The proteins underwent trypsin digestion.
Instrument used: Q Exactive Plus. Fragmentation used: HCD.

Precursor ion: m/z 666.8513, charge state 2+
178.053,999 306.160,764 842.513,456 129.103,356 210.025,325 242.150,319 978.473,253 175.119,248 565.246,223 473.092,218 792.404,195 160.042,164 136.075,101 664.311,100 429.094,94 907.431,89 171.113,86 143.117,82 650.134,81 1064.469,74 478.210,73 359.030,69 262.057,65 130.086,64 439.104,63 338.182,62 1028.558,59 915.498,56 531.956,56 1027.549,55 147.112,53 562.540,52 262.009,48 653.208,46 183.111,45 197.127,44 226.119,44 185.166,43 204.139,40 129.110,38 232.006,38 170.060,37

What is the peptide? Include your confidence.
AGIIADKVSGDMR - very strong, 99%

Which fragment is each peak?
y1 (175.119), b3 (242.150), y2 (306.160), y4 (478.210), y5 (565.246), y6 (664.311), y7 (792.404), y8 (907.431), y9 (978.473), b11 (1027.549), b11 13C (1028.558)

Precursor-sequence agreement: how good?
Calculated m/z 666.8506 implies an error of +1.0 ppm.